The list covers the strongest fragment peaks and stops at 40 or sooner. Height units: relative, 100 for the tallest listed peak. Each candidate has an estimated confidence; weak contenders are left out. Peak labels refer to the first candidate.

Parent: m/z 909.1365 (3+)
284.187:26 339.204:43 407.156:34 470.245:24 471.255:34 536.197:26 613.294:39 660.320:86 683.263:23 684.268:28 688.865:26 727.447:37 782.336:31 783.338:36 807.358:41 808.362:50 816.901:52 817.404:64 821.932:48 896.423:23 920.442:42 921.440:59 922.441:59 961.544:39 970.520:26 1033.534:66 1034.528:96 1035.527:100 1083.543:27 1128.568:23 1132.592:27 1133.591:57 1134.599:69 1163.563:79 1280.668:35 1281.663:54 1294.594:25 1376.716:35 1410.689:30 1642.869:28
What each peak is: 727.447 y7, 961.544 y9 +SF, 1642.869 y16, 821.932 y16 2+, 471.255 b5, 1083.543 b12, 1163.563 b13-NH3
Top candidate: ATAQVPSSAGNVPINN(+0.98)GNASFGPITLAR
Conf.: 40%
Other possibilities: ATAQVPSSAGNVPIN(+0.98)NGNASFGPITLAR (confidence 10%); ATAQVPSSAGNVPINNGN(+0.98)ASFGPITLAR (confidence 5%); something else (confidence 45%)
Measured neutral mass: 2724.388 Da

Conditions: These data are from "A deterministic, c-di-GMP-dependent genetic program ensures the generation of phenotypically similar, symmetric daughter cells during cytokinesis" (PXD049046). Species: Myxococcus xanthus. Proteolytic enzyme: trypsin. The mass spectrometer used was Orbitrap Exploris 480, with HCD as the fragmentation method.